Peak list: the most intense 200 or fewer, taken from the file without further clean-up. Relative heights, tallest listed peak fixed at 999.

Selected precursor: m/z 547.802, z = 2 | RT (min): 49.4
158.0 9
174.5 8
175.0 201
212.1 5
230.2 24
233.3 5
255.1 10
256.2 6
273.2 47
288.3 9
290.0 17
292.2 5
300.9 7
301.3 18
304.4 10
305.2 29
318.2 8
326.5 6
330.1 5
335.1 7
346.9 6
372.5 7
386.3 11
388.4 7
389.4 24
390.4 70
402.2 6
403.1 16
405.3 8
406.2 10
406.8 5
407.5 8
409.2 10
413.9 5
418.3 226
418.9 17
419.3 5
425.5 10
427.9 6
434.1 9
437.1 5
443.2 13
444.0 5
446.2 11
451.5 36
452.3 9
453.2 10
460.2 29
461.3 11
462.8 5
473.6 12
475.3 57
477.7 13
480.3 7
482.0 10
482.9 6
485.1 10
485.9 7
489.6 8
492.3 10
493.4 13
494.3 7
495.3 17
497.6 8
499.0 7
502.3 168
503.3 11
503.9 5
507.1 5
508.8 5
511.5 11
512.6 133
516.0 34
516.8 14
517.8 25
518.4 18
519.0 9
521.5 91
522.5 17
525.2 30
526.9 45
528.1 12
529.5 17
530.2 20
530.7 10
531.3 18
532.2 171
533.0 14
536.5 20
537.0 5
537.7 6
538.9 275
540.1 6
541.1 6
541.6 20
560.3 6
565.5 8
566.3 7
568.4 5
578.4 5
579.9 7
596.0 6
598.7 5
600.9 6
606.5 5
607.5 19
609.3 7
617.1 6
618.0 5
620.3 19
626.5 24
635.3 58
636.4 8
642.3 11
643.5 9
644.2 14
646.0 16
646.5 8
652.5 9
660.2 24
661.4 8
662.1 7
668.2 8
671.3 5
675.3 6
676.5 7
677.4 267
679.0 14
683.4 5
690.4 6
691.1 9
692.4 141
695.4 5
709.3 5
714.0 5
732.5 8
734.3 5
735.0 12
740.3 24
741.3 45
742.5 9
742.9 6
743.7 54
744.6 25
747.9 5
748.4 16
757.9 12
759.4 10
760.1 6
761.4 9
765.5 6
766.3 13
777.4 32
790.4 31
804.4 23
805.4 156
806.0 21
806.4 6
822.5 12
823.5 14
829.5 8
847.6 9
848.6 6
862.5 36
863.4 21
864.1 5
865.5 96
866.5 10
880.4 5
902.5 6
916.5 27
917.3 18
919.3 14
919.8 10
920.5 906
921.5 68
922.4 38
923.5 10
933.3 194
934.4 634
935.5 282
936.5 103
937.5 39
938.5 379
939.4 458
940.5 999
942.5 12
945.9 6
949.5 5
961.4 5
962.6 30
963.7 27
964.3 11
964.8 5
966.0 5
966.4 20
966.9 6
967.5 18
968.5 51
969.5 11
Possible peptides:
- (+304.21)-IGC(+57.02)GLDR	firm
PTMs: a TMTpro tag on the N-terminus and carbamidomethylation on C3 | Calculated monoisotopic mass: 1093.5875 Da | Taxon: Mus musculus
Fragment annotation: 175.0 [y1], 460.2 [y4], 677.4 [y6], 418.3 [b1], 475.3 [b2], 635.3 [b3], 692.4 [b4], 805.4 [b5], 920.5 [b6], 660.2 [y6-NH3], 390.4 [a1], 538.9 [precursor-H2O++], 461.3 [y4 isotope], 636.4 [b3 isotope], 921.5 [b6 isotope]

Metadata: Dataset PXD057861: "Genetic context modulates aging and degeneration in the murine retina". The sample was sourced from Mus musculus. Sample conditions: material: retina; mixed conditions: nine mouse strains at 4, 12 and 18 months, both sexes, plus pooled carrier channel. Peptides were produced with trypsin as the protease. The spectra come from Orbitrap Eclipse, and fragmentation was by CID. Fragments were measured at unit resolution, so match them within 0.5 m/z.